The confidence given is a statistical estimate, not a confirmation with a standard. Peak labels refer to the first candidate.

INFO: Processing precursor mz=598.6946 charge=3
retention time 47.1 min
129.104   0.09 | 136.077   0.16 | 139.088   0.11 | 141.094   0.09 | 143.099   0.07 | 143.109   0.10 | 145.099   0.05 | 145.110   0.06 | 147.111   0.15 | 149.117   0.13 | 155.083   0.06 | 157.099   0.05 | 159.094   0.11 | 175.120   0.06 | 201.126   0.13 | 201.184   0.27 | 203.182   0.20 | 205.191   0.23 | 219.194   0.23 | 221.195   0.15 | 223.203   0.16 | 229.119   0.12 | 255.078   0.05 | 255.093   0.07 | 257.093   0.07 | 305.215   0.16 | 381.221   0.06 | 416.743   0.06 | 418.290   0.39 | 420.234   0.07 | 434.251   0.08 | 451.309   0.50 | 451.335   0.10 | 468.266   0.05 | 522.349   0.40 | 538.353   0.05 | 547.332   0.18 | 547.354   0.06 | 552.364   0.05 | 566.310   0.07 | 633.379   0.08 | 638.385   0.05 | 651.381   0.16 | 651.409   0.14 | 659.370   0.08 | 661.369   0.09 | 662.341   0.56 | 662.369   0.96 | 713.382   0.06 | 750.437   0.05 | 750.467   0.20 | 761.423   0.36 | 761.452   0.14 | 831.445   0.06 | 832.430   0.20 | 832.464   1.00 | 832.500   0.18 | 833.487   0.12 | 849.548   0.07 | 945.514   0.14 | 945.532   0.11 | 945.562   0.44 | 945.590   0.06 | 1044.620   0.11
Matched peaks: 832.464: b5; 662.369: b3; 945.562: b6; 522.349: y2; 418.290: b1; 761.423: b4; 750.467: y4; 832.500: y5-NH3; 547.332: b2; 651.409: y3; 229.119: VE internal; 1044.620: b7; 633.379: y3-H2O; 849.548: y5; 945.590: y6-NH3
Sequences that fit:
  [iTRAQ8plex]-LEDVALVVEAK[iTRAQ8plex] - very strong
Modified residues: an iTRAQ 8-plex tag on the N-terminus and an iTRAQ 8-plex tag on K11
Formula: C67[13C]14H140N18[15N]2O24
Calculated monoisotopic mass: 1793.0760 Da
Error: -7.8 ppm
Matched intensity: 44%
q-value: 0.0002
Protein: X-prolyl aminopeptidase 2 (XPNPEP2, A0ABI7W527)
Taxon: Felis catus
Precursor neutral mass: 1793.062 Da
Residues the ladder does not order: A10-K11

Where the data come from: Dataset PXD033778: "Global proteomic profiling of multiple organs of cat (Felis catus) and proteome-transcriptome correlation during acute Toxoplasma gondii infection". The sample was sourced from Felis catus. Recorded for this sample: time: 7 days post-infection. The enzyme used for digestion was trypsin. Mass spectrometer: TripleTOF 5600.